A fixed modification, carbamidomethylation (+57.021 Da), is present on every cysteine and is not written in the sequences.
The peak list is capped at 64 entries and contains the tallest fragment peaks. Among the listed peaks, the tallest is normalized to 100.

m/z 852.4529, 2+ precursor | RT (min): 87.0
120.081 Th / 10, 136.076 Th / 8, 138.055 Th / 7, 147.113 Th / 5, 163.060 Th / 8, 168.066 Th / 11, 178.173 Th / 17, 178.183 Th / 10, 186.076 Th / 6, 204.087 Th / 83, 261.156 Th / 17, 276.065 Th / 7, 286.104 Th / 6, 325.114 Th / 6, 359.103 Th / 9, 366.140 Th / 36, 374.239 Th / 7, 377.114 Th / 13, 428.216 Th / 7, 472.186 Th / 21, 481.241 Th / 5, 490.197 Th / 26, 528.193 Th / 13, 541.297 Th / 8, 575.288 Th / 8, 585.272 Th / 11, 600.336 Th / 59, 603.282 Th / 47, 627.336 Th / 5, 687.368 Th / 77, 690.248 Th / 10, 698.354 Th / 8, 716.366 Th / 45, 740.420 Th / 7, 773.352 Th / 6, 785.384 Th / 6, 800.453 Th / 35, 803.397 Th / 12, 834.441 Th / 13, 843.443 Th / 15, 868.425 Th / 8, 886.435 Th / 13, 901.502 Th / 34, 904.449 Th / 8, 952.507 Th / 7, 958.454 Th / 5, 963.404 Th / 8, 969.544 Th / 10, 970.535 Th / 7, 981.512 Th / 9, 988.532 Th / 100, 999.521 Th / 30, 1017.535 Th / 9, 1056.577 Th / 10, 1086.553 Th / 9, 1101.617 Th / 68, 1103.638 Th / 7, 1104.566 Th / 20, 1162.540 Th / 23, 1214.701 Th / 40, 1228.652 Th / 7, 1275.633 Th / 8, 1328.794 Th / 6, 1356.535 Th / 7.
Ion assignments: y1 at 147.113; y3 at 261.156; y4 at 374.239; y6 at 600.336; y7 at 687.368; y8 at 800.453; y9 at 901.502; y10 at 988.532; y11 at 1101.617; y12 at 1214.701; b2 at 276.065; b3 at 377.114; b4 at 490.197; b5 at 603.282; b6 at 716.366; b7 at 803.397; b8 at 904.449; b9 at 1017.535; b10 at 1104.566; b3-H2O at 359.103; b4-H2O at 472.186; b5-H2O at 585.272; b6-H2O at 698.354; b7-H2O at 785.384; b8-H2O at 886.435; b9-H2O at 999.521; b10-H2O at 1086.553; a5 at 575.288; parent-H2O(2+) at 843.443
Assignment: N(deam)CTLLLSTLSPELGGK - 99%
Modifications: deamidation on N1; Molecular formula: C73H126N18O26S; Bonds covered: 12 of 15; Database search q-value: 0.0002; From protein: Myelin-associated glycoprotein (Mag, P20917); Protein positions: 99-114; Species: Mus musculus; Neutral mass: 1702.891 Da; Stretches of unproven order: N1-C2, P11-E12

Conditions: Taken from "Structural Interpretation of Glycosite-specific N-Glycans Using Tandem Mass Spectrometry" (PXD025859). Conditions of this sample: organism: Mus musculus; material: brain; treatment: sialidase. Digested with trypsin. These are HCD spectra acquired on Orbitrap Fusion Lumos.